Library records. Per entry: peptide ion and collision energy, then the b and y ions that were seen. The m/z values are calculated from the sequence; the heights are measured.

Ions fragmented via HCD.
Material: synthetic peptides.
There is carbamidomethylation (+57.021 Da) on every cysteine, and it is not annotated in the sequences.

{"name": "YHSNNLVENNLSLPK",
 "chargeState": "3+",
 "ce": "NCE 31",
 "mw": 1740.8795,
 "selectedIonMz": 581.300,
 "peaks": [[147.113, 73, "y1"], [244.166, 581, "y2"], [301.130, 182, "b2"], [308.627, 125, "b5++"], [357.250, 119, "y3"], [365.169, 95, "b6++"], [388.162, 21, "b3"], [444.282, 198, "y4"], [502.204, 46, "b4"], [557.366, 100, "y5"], [593.268, 15, "b10++"], [616.247, 1000, "b5"], [729.331, 734, "b6"], [785.452, 229, "y7"], [828.400, 131, "b7"], [914.494, 770, "y8"], [957.442, 50, "b8"], [1013.563, 219, "y9"], [1071.485, 13, "b9"], [1185.528, 14, "b10"]]}

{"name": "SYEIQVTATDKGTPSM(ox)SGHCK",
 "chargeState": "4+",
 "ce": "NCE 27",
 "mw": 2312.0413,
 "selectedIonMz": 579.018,
 "peaks": [[147.113, 181, "y1"], [251.103, 505, "b2"], [307.143, 41, "y2"], [380.145, 281, "b3"], [444.202, 40, "y3"], [460.192, 216, "y8++"], [498.222, 68, "y14+++"], [531.905, 73, "y15+++"], [539.226, 43, "y10++"], [564.927, 156, "y16+++"], [588.256, 46, "y5"], [603.274, 110, "y11++"], [607.614, 152, "y17+++"], [645.308, 251, "y18+++"], [660.787, 49, "y12++"], [688.323, 251, "y19+++"], [711.311, 240, "y13++"], [746.830, 380, "y14++"], [797.353, 1000, "y15++"], [846.888, 630, "y16++"], [863.404, 96, "b16++"], [910.917, 244, "y17++"], [919.376, 140, "y8"], [1077.445, 50, "y10"]]}

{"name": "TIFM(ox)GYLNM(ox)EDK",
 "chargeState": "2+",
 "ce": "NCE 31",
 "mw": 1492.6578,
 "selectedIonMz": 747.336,
 "peaks": [[147.113, 73, "y1"], [215.139, 566, "b2"], [262.140, 119, "y2"], [362.207, 203, "b3"], [391.182, 62, "y3"], [493.218, 16, "y8++"], [509.243, 35, "b4"], [538.218, 131, "y4"], [566.264, 17, "b5"], [566.736, 93, "y9++"], [640.270, 213, "y10++"], [652.261, 327, "y5"], [729.328, 15, "b6"], [765.345, 332, "y6"], [928.408, 156, "y7"], [956.455, 11, "b8"], [985.430, 1000, "y8"], [1132.465, 201, "y9"], [1279.533, 235, "y10"]]}

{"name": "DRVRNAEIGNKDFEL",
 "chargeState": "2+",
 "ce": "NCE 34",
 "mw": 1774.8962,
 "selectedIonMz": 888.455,
 "peaks": [[272.135, 46, "b2"], [421.217, 41, "b7++"], [527.305, 34, "b4"], [563.292, 50, "b10++"], [627.339, 413, "b11++"], [651.335, 41, "y5"], [684.853, 1000, "b12++"], [758.387, 66, "b13++"], [822.399, 84, "y7"], [822.908, 270, "b14++"], [830.942, 292, "y14++"], [841.427, 33, "b7"], [1011.533, 41, "b9"]]}